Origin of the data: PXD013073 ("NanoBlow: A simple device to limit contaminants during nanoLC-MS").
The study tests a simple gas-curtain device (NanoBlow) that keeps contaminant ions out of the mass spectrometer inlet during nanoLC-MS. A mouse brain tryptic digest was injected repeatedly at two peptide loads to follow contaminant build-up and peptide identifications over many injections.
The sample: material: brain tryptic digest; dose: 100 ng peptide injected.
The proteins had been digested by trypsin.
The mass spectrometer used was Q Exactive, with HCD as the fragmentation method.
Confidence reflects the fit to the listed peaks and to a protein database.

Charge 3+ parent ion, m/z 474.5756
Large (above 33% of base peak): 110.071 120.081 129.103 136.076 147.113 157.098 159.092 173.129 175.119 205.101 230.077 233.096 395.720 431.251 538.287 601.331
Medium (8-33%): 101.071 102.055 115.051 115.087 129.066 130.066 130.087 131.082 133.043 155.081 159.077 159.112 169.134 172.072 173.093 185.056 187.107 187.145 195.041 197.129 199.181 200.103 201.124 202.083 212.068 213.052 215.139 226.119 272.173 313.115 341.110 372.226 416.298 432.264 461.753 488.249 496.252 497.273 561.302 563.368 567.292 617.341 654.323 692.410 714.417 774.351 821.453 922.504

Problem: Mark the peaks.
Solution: 230.077 b2, 175.119 y1, 120.081 imm. F, 692.410 y5, 200.103 int(AGA), 461.753 y7^2, 497.273 y8^2, 821.453 y6, 561.302 y10^2, 212.068 b2-18, 102.055 imm. E, 922.504 y7, 341.110 b4-17, 563.368 y4, 213.052 b2-17, 202.083 a2, 416.298 y3

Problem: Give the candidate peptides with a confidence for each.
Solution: DNAGAATEEFIKR
Match confidence: 99%

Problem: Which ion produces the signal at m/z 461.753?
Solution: m/z 461.753 represents y7^2, namely the last 7 residues (TEEFIKR), charge 2+.

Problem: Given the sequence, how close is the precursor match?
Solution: From the calculated m/z, 474.5722, an error of +7.2 ppm follows.

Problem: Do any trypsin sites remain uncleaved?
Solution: The chain stayed uncut after K12, which makes 1.